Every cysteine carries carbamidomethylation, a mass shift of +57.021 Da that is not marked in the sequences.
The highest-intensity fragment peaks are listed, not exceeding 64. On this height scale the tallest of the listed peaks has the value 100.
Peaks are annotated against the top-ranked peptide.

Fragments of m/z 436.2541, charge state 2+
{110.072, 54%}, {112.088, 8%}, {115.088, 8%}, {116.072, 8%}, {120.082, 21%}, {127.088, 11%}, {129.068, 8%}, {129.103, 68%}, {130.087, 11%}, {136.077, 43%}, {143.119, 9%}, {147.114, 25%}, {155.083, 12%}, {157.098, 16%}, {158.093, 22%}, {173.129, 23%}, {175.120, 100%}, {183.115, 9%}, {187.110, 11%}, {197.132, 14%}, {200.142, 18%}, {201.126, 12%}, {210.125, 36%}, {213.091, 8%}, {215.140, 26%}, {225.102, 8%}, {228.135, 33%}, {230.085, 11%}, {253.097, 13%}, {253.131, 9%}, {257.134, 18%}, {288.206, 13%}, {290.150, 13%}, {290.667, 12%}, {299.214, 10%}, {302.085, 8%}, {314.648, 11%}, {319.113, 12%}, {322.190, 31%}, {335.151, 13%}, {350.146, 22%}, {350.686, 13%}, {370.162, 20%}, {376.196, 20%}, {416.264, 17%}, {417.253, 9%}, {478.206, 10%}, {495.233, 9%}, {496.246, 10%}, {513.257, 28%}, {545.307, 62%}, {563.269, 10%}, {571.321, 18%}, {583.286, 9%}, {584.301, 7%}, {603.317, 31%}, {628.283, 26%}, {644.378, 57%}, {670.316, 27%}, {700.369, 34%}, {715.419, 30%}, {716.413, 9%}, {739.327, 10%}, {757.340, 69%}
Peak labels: 175.120 (y1+) | 288.206 (y2+) | 416.264 (y3+) | 545.307 (y4+) | 644.378 (y5+) | 715.419 (y6+) | 157.098 (b1+) | 228.135 (b2+) | 584.301 (b5+) | 158.093 (y1-NH3+) | 210.125 (b2-H2O+) | 129.103 (a1+) | 200.142 (a2+) | 299.214 (a3+) | 112.088 (imm R-NH3)
Assignment: [Formyl]-KAVEQIR
Estimated confidence: fairly confident, 85%
Runners-up: K[Formyl]AVEQIR (doubtful, 5%)
Same sequence; the site is what is uncertain.
Modified residues: formylation on the N-terminus
Formula: C37H66N12O12
Theoretical neutral mass: 870.4923 Da
Order not shown by the fragments: none

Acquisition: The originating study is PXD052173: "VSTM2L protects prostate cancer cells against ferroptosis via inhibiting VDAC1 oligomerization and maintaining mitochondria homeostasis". This one is from Homo sapiens. Experimental condition: strain: LNCaP; material: cells; health: prostate cancer; genotype: overexpression of Flag-VDAC1; treatment: anti-Flag pull-down of VDAC1; extract: anti-Flag immunoprecipitate, gel bands. Proteolysis was carried out with trypsin. Precursors were fragmented using HCD; instrument: Q Exactive HF.